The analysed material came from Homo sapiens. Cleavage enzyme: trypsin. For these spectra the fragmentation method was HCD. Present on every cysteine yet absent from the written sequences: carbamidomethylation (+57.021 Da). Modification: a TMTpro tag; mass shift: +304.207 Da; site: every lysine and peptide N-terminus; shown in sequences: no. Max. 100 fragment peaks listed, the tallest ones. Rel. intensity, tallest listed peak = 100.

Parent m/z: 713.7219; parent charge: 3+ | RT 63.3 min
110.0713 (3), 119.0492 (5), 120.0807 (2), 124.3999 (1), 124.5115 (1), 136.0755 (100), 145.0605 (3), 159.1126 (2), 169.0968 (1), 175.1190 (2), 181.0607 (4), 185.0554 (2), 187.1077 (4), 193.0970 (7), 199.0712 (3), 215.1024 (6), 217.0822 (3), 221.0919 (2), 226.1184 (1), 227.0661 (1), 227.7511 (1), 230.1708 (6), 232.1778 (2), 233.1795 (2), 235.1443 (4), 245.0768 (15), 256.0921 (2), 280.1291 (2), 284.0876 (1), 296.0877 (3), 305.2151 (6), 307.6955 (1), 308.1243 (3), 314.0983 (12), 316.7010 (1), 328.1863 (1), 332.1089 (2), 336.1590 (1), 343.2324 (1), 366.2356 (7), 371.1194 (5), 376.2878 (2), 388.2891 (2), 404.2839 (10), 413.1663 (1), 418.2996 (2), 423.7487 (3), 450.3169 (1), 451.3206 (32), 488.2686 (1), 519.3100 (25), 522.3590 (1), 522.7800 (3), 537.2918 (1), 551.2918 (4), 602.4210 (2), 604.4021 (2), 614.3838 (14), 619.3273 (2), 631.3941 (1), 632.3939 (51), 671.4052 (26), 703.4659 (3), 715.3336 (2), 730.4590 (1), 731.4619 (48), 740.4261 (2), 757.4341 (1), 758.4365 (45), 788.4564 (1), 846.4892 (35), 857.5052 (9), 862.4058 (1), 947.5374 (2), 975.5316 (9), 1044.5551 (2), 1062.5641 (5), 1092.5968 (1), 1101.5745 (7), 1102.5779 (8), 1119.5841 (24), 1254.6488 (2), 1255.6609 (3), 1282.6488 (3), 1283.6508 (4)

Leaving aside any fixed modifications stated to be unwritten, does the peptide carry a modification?
No, none.

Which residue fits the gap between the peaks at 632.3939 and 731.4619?
Peak-to-peak difference 99.0680; matches valine (V), residue mass 99.0684.

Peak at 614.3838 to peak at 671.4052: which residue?
The match is glycine (G): gap 57.0214, residue mass 57.0215.

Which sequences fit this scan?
{"VDLVDESGYVSGYK": "99%"}

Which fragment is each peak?
mz,ion
136.0755,imm(Y)
632.3939,b3
731.4619,b4
758.4365,y4
846.4892,b5
451.3206,y1
671.4052,y3
519.3100,b2
1119.5841,b8
245.0768,int DE
614.3838,y2
314.0983,int DES-H2O
404.2839,b1
857.5052,y5
975.5316,b6
1102.5779,b8-H2O 13C
1101.5745,b8-H2O
193.0970,int GY-CO
215.1024,int VD
305.2151,cleaved tag
1062.5641,b7
187.1077,int VS
1283.6508,b9 13C
703.4659,a4
217.0822,int ES
199.0712,int ES-H2O
1255.6609,a9 13C
145.0605,int SG
1282.6488,b9
308.1243,int SGY
221.0919,int GY
604.4021,a3
1254.6488,a9
1044.5551,b7-H2O
376.2878,a1
740.4261,y4-H2O
947.5374,a6
159.1126,int VS-CO
332.1089,int DES
307.6955,y2^2+
328.1863,int DLV
169.0968,int VS-H2O
227.0661,int DE-H2O

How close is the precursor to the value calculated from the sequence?
Error +2.2 ppm vs. calculated m/z 713.7204.

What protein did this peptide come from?
Tubulin polymerization-promoting protein (TPPP, O94811), residues 193 to 206.

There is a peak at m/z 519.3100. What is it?
It is b2 at m/z 519.3100: the first 2 residues (VD), charge 1+.